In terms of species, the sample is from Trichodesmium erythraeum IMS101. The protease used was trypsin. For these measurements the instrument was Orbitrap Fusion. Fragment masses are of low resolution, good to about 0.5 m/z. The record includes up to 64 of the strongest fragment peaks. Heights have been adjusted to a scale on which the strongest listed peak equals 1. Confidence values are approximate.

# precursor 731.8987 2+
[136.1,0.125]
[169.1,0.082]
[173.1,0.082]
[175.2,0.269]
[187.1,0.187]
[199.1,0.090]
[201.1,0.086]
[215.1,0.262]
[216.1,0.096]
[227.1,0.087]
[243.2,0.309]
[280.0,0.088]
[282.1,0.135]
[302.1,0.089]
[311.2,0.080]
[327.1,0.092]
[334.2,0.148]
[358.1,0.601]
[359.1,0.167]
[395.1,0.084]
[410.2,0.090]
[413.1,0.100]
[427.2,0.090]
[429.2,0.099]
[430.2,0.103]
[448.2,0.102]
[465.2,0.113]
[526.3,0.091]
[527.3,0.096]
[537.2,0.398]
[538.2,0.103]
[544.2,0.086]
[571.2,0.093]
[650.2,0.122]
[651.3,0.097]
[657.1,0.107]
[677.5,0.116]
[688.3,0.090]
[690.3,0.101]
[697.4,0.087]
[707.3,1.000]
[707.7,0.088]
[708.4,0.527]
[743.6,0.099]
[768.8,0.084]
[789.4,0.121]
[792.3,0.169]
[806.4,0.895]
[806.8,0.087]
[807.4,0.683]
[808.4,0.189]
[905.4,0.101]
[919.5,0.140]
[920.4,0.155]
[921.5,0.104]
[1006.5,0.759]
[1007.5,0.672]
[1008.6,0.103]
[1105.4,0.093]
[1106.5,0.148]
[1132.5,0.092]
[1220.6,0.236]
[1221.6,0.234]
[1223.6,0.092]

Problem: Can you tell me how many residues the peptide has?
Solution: Peptide length = 14 residues.

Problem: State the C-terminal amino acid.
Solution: R = arginine.

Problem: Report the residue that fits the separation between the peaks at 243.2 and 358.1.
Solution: The spacing of 114.9 matches aspartate (D), whose residue mass is 115.0.

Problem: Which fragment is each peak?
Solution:
| m/z | ion |
|---|---|
| 136.1 | imm. Y |
| 175.2 | y1 |
| 215.1 | a2 |
| 243.2 | b2 |
| 358.1 | b3 |
| 359.1 | b3 M+1 |
| 429.2 | a4 |
| 526.3 | b5-H2O |
| 537.2 | y5 |
| 538.2 | y5 M+1 |
| 544.2 | b5 |
| 650.2 | y6 |
| 690.3 | y7-NH3 |
| 707.3 | y7 |
| 789.4 | y8-NH3 |
| 806.4 | y8 |
| 919.5 | y9 |
| 1006.5 | y10 |
| 1220.6 | y12 |

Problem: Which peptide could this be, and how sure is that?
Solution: LEDVSIVGIGYAAR
Assignment confidence: secure, 99%

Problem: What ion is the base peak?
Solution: At m/z 707.3 the ion is y7, which denotes the last 7 residues (GIGYAAR), charge 1+.

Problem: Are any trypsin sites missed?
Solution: No missed cleavages.

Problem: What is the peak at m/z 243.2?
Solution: m/z 243.2 corresponds to b2, i.e. the first 2 residues (LE), charge 1+.